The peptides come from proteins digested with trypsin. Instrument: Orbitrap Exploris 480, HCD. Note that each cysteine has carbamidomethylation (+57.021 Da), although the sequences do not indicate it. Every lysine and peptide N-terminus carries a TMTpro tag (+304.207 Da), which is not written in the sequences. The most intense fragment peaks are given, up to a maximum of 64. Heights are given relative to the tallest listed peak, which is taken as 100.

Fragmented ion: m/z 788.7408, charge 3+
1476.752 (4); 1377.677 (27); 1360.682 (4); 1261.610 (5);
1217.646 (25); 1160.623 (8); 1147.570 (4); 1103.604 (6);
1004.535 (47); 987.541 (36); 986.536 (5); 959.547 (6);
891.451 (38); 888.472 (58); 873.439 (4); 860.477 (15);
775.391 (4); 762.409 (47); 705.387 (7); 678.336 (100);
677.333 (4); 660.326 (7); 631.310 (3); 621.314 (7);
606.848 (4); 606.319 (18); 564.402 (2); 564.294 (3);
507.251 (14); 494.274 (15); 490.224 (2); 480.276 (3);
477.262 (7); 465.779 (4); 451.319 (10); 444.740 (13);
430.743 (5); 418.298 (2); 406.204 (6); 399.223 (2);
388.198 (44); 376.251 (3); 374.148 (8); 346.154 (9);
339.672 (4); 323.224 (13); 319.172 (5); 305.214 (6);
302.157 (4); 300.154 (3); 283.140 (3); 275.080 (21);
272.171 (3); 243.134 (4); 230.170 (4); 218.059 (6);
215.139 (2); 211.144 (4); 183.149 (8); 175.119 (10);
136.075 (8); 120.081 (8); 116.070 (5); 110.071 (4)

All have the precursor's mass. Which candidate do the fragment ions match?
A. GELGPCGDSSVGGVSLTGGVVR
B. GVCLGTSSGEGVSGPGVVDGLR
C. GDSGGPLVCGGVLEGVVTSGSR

GDSGGPLVCGGVLEGVVTSGSR, listed as C. Matched b and y ions by option: 1 for A, 1 for B and 24 for C.

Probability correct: 99%
Matched peaks:
175.119	y1
319.172	y3
406.204	y4
507.251	y5
606.319	y6
705.387	y7
762.409	y8
891.451	y9
1004.535	y10
1103.604	y11
1160.623	y12
1217.646	y13
1377.677	y14
1476.752	y15
477.262	b2
564.294	b3
621.314	b4
678.336	b5
775.391	b6
888.472	b7
987.541	b8
1147.570	b9
1261.610	b11
1360.682	b12
490.224	y5-17
873.439	y9-18
660.326	b5-18
860.477	a7
959.547	a8
183.149	internal-PL-28
211.144	internal-PL
215.139	internal-LE-28
218.059	internal-CG
243.134	internal-LE
275.080	internal-CGG
300.154	internal-LEG
374.148	internal-VCGG
399.223	internal-GVLE
305.214	cleaved tag